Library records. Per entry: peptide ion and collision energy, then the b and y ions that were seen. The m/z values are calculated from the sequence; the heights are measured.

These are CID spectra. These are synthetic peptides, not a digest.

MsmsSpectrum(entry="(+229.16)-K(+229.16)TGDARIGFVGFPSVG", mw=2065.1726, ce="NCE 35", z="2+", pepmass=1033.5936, mass=np.array([359.193,587.428,661.349,688.476,689.859,702.922,745.497,752.456,780.967,854.501,860.524,903.027,931.561,946.543,979.525,996.078,1087.662,1135.626,1200.746,1206.663,1321.690,1378.711,1479.759,1707.995,1892.079]), abundance=np.array([2,8,3,4,1,4,2,4,5,15,97,3,3,14,1,12,2,2,1,100,1,2,6,3,1]), assignment=["y4","b1","y13^2+","b2","y14^2+","b9^2+","b3","b10^2+","b11^2+","b12^2+","b4","b13^2+","b5","b14^2+","y10","b15^2+","b6","y11","b7","y12","y13","y14","y15","b12","b14"])

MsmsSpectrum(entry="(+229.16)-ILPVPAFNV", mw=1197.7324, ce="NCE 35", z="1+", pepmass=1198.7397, mass=np.array([343.254,379.198,456.338,547.287,553.391,646.356,652.460,743.409,749.512,820.549,856.493,967.618,1081.661]), abundance=np.array([6,2,31,35,12,2,100,33,2,16,29,26,45]), assignment=["b1","y3","b2","y5","b3","y6","b4","y7","b5","b6","y8","b7","b8"])

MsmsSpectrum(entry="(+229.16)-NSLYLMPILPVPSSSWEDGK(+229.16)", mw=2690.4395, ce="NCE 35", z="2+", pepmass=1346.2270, mass=np.array([431.245,433.297,544.329,548.324,677.367,707.393,820.477,822.446,863.446,950.478,951.517,1037.510,1048.570,1124.542,1161.654,1221.595,1274.738,1320.663,1371.791,1417.716,1470.859,1530.800,1643.884,1740.937,1741.976,1871.977,1985.062]), abundance=np.array([5,10,15,2,2,42,70,1,2,8,100,3,3,2,26,50,41,3,1,67,12,25,3,85,55,14,5]), assignment=["b2","y2","b3","y3","y4","b4","b5","y13^2+","y5","y6","b6","y7","b7","y8","b8","y9","b9","y10","b10","y11","b11","y12","y13","y14","b14","y15","y16"])

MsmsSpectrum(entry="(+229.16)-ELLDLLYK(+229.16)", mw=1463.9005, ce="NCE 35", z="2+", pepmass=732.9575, mass=np.array([359.213,376.276,472.297,539.339,585.381,652.423,700.408,765.507,813.492,880.534,926.576,993.618,1089.639,1106.702]), abundance=np.array([24,26,22,35,20,23,100,76,26,34,28,21,15,20]), assignment=["b1","y1","b2","y2","b3","y3","b4","y4","b5","y5","b6","y6","b7","y7"])

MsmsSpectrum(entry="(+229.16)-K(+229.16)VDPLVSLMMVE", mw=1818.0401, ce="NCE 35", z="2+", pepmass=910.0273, mass=np.array([555.868,587.428,599.384,655.926,686.497,721.446,786.966,801.523,836.501,1011.660,1018.531,1110.729,1197.761,1310.845,1441.885]), abundance=np.array([9,1,15,35,1,100,82,29,42,2,6,8,2,3,3]), assignment=["b6^2+","b1","b7^2+","b8^2+","b2","b9^2+","b10^2+","b3","b11^2+","b5","y9","b6","b7","b8","b9"])

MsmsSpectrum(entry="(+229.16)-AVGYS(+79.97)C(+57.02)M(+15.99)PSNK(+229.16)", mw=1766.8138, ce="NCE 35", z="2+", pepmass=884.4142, mass=np.array([301.207,376.276,400.276,411.223,457.297,490.319,491.238,577.351,620.361,656.269,674.403,684.780,734.314,787.359,821.439,947.390,981.469,1094.425,1148.468,1278.510,1311.531,1368.553,1392.553,1467.621]), abundance=np.array([13,23,28,2,12,9,3,6,18,8,100,4,6,14,26,4,44,36,8,2,4,17,11,10]), assignment=["b1","y1","b2","y5^2+","b3","y2","y6^2+","y3","b4","y8^2+","y4","y9^2+","y10^2+","b5","y5","b6","y6","b7","y7","b9","y8","y9","b10","y10"])

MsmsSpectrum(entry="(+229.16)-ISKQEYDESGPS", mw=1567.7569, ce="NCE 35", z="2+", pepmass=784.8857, mass=np.array([260.124,347.156,476.199,547.290,558.381,591.226,611.811,613.762,655.327,683.838,686.440,732.364,754.289,815.482,883.332,978.546,1011.390,1093.573,1222.615,1309.647,1366.669]), abundance=np.array([11,16,10,12,12,14,5,2,20,46,20,34,21,24,9,46,8,43,73,59,100]), assignment=["y3","y4","y5","b7^2+","b3","y6","b8^2+","y11^2+","b9^2+","b10^2+","b4","b11^2+","y7","b5","y8","b6","y9","b7","b8","b9","b10"])

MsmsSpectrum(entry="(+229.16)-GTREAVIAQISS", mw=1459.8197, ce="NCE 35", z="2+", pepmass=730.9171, mass=np.array([422.248,478.790,505.262,514.309,578.338,634.880,673.383,678.396,744.420,843.489,956.573,1027.610,1155.668,1268.752]), abundance=np.array([2,6,1,8,100,59,2,44,1,5,9,8,11,1]), assignment=["b6^2+","b7^2+","y5","b8^2+","b9^2+","b10^2+","b4","b11^2+","b5","b6","b7","b8","b9","b10"])

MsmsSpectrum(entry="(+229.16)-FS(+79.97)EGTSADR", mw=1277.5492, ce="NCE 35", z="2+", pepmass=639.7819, mass=np.array([290.146,361.183,377.239,448.215,451.666,544.237,549.263,606.284,673.280,730.301,735.327,831.349,902.325,918.381,989.418,1104.445]), abundance=np.array([7,8,20,26,1,29,10,68,25,11,100,3,7,2,7,65]), assignment=["y2","y3","b1","y4","y8^2+","b2","y5","y6","b3","b4","y7","b5","y8","b6","b7","b8"])

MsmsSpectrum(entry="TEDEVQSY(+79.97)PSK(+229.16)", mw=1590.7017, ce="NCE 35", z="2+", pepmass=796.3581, mass=np.array([346.124,376.276,445.715,463.308,475.167,509.744,559.278,560.361,574.235,623.800,681.313,702.294,745.834,789.326,803.390,890.422,1018.481,1032.356,1117.549,1216.441]), abundance=np.array([3,7,1,2,5,2,5,100,10,3,6,12,3,3,9,34,2,28,6,1]), assignment=["b3","y1","y5^2+","y2","b4","y6^2+","y7^2+","y3","b5","y8^2+","y9^2+","b6","y10^2+","b7","y4","y5","y6","b8","y7","b10"])

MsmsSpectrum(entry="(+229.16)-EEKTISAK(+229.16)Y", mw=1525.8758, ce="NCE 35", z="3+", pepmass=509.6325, mass=np.array([182.081,308.679,349.208,359.213,405.750,415.745,456.274,459.261,488.255,494.779,539.339,610.376,616.350,673.408,697.408,717.398,810.492,830.482]), abundance=np.array([5,4,8,21,7,68,5,8,37,19,15,12,8,4,100,5,2,2]), assignment=["y1","b3^2+","y4^2+","b1","y5^2+","b5^2+","y6^2+","b6^2+","b2","b7^2+","y2","y3","b3","b8^2+","y4","b4","y5","b5"])

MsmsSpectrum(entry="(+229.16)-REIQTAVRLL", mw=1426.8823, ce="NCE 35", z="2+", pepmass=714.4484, mass=np.array([245.186,386.271,401.287,429.256,464.774,500.355,514.309,515.314,571.393,592.359,628.398,672.440,756.457,800.499,857.504,913.583,928.541,1027.610,1042.625]), abundance=np.array([2,24,5,10,21,10,27,16,100,84,25,11,6,11,5,35,13,19,41]), assignment=["y2","b1","y3","b5^2+","b6^2+","y4","b7^2+","b2","y5","b8^2+","b3","y6","b4","y7","b5","y8","b6","b7","y9"])

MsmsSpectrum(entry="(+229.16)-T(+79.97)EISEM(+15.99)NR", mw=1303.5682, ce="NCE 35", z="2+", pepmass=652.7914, mass=np.array([283.124,289.162,326.640,383.182,411.184,436.197,447.703,540.227,565.240,740.343,765.356,869.385,894.399,1016.421,1130.464]), abundance=np.array([1,12,1,6,51,46,4,45,36,3,65,32,100,12,16]), assignment=["y4^2+","y2","y5^2+","y6^2+","b1","y3","y7^2+","b2","y4","b4","y6","b5","y7","b6","b7"])